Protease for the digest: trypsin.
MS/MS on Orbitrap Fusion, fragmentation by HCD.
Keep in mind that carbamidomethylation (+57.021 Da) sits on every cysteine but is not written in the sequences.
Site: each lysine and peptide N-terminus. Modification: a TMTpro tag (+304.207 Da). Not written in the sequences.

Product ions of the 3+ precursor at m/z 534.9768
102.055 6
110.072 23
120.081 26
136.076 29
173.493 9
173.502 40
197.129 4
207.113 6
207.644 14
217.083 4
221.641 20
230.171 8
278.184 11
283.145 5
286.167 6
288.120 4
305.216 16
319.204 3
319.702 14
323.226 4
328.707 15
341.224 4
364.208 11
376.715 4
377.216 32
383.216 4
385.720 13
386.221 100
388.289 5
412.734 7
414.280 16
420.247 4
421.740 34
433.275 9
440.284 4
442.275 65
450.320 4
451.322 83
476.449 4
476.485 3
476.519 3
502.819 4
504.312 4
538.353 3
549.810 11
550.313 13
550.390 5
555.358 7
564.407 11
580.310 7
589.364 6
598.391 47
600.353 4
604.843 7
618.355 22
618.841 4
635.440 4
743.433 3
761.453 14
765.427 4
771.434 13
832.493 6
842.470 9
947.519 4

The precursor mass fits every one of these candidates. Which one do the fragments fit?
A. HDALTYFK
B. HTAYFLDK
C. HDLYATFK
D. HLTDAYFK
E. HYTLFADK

HLTDAYFK, labeled D. Series b and y, matched ions: 7 for A, 3 for B, 4 for C, 14 for D and 3 for E.

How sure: very strong
Annotated peaks:
  386.221 b4++
  451.322 y1+
  442.275 b1+
  598.391 y2+
  421.740 b5++
  377.216 b4-H2O++
  136.076 Y immonium
  120.081 F immonium
  110.072 H immonium
  221.641 b1++
  305.216 cleaved tag
  414.280 a1+
  328.707 b3++
  761.453 y3+
  319.702 b3-H2O++
  771.434 b4+
  278.184 b2++
  842.470 b5+
  412.734 b5-H2O++
  555.358 b2+
  832.493 y4+
  947.519 y5+
  217.083 internal TD
  288.120 internal TDA